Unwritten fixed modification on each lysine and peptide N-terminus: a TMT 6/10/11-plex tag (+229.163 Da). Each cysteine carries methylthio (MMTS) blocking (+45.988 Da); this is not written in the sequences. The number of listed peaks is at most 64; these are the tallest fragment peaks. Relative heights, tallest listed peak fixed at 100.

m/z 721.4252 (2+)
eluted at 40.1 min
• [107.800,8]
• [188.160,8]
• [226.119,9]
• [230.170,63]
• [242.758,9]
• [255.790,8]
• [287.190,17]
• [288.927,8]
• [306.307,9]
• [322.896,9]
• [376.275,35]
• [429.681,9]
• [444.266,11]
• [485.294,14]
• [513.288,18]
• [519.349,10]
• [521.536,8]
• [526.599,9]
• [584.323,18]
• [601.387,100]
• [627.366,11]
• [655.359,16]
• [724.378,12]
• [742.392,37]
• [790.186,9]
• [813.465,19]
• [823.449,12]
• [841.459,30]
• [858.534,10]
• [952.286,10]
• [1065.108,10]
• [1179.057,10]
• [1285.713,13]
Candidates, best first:
#1 GPEAASVPQK | 99%
PTMs: only the fixed ones; Calculated monoisotopic mass: 1440.8342 Da; Precursor error: +1.1 ppm; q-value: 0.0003; Protein match: Tryptophan--tRNA ligase, mitochondrial (WARS2, G1T330); Organism: Oryctolagus cuniculus; Observed mass: 1440.836 Da; Stretches of unproven order: P2-E3, P8-Q9
Marked peaks:
ion	m/z
int PQ	226.119
tag ion	230.170
b1	287.190
y1	376.275
a3	485.294
b3	513.288
b4	584.323
y3	601.387
a5	627.366
b5	655.359
b6-H2O	724.378
b6	742.392
a7	813.465
b7-H2O	823.449
b7	841.459

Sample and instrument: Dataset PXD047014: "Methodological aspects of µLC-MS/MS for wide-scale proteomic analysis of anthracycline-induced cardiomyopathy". The sample under study is from Oryctolagus cuniculus. Experimental condition: strain: New Zealand White; material: left ventricular myocardium; tmt channels: daunorubicin-treated and saline control, 3 animals each. The peptides result from digestion with trypsin. Instrument: Q Exactive; fragmentation: HCD.